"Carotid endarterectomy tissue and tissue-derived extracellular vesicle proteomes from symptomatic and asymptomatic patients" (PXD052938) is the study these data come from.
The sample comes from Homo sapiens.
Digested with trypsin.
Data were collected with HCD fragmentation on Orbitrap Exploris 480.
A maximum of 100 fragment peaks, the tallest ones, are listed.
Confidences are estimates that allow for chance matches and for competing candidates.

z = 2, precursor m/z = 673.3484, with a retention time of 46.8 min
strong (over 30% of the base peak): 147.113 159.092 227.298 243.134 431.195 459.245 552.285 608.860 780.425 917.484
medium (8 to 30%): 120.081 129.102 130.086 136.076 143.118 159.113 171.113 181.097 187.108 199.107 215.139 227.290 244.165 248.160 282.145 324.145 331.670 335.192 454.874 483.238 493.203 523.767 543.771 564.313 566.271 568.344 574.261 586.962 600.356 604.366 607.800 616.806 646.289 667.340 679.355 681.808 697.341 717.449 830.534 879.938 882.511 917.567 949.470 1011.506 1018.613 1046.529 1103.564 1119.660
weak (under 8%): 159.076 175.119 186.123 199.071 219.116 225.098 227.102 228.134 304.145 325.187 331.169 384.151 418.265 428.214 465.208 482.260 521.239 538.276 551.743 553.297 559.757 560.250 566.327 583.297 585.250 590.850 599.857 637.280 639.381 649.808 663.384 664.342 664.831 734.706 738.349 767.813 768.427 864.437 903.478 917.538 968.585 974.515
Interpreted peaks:
147.113,y1 +K
248.160,y2 +T
335.192,y3 +S
482.260,y4 +F
553.297,y5 +A
667.340,y6 +N
780.425,y7 +L
917.484,y8 +H
459.245,y8^2
1103.564,y9 +W
552.285,y9^2
616.806,y10^2 +E
243.134,b2 +IE
566.271,b4 +WH
679.355,b5 +L
864.437,b7 +NA
1011.506,b8 +F
129.102,y1-H2O
130.086,y1-NH3
543.771,y9-NH3^2
607.800,y10-H2O^2
215.139,a2
538.276,a4
664.342,parent-H2O^2
664.831,parent-NH3^2
120.081,immonium F
159.092,immonium W
Sequences that fit:
* IEWHLNAFSTK (confidence 99%)
Chemical formula: C63H92N16O17
Monoisotopic mass: 1344.6826 Da
Error: -0.3 ppm
Share of listed intensity explained: 40%
Bond coverage: 10 of 10
Protein: Collagen alpha-1(XIV) chain (COL14A1, Q05707)
Residues: 208-218
Order taken from the database: none
Another precursor seems to contribute: GAPTTSLISVAVTK (2+), giving y4 418.265, b5 428.214, y6 604.366, y7 717.449, y8 830.534, y9 917.567, y10 1018.613, y11 1119.660